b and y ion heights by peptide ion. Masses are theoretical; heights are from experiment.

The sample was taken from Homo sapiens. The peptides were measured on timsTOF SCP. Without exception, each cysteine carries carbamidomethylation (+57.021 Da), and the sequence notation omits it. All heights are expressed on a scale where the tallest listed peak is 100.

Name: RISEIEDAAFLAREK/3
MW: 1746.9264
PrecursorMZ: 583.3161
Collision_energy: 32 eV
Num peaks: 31
270.1924 18 b2
276.1554 2 y2
308.6925 19 y5^2
357.2245 16 b3
364.7005 26 b6^2
382.2267 22 y6^2
417.7452 19 y7^2
422.2140 42 b7^2
432.2565 27 y3
453.2638 23 y8^2
457.7325 36 b8^2
486.2671 48 b4
493.2511 26 b9^2
503.2936 40 y4
510.7773 37 y9^2
566.7853 27 b10^2
575.2986 43 y10^2
599.3511 60 b5
616.3777 100 y5
728.3937 17 b6
736.8964 2 b13^2
763.4461 77 y6
801.4177 17 b14^2
834.4832 20 y7
843.4207 31 b7
905.5203 13 y8
914.4578 15 b8
985.4949 18 b9
1020.5472 15 y9
1132.5634 4 b10
1149.5898 10 y10

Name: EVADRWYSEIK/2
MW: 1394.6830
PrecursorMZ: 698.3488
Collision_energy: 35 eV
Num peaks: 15
229.1183 19 b2
260.1969 100 y2
300.1554 68 b3
389.2395 89 y3
476.2715 43 y4
571.2834 65 b5
639.3348 15 y5
757.3628 7 b6
825.4141 18 y6
920.4261 41 b7
981.5153 62 y7
1007.4581 38 b8
1136.5007 88 b9
1167.5793 48 y9
1249.5848 7 b10

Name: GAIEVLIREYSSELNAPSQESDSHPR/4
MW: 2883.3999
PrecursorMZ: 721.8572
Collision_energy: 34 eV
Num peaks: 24
371.1925 35 b4
409.2306 40 y3
426.7687 51 b8^2
470.2609 52 b5
496.2627 45 y4
570.2574 100 y10^2
572.8217 44 b10^2
583.3450 22 b6
605.7760 46 y11^2
611.2896 44 y5
616.3377 47 b11^2
662.7974 52 y12^2
696.4291 55 b7
698.3217 35 y6
719.3395 31 y13^2
724.3750 22 b13^2
827.3642 24 y7
827.3768 27 y15^2
870.8928 37 y16^2
955.4228 29 y8
1042.4548 32 y9
1139.5076 37 y10
1144.6361 9 b10
1210.5447 9 y11

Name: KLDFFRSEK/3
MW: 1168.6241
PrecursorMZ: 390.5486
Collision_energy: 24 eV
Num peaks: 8
363.1874 40 y3
407.2163 58 y6^2
464.7298 64 y7^2
519.2885 38 y4
521.2719 100 y8^2
666.3569 45 y5
813.4254 26 y6
928.4523 42 y7

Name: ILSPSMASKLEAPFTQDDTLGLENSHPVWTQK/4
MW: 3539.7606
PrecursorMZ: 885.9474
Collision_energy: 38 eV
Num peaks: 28
227.1754 49 b2
314.2074 70 b3
376.2191 49 y3
458.2520 56 b9^2
498.2922 56 b5
514.7941 19 b10^2
562.2984 60 y4
579.3154 67 b11^2
613.3016 15 y10^2
614.8339 96 b12^2
629.3327 47 b6
661.3668 59 y5
698.3544 45 y12^2
754.8964 91 y13^2
758.4196 91 y6
787.4019 63 b8
805.4203 6 y14^2
862.9338 76 y15^2
895.4785 57 y7
920.4472 90 y16^2
984.4765 57 y17^2
1016.9984 78 b19^2
1028.5809 37 b10
1035.0004 84 y18^2
1102.0511 100 b21^2
1157.6234 17 b11
1228.6606 27 b12
1313.6428 57 y23^2

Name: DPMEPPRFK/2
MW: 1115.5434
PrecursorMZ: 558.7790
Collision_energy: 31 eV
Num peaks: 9
344.1275 68 b3
450.2823 28 y3
473.1701 26 b4
547.3351 39 y4
570.2228 30 b5
644.3879 100 y5
667.2756 23 b6
773.4304 28 y6
904.4709 9 y7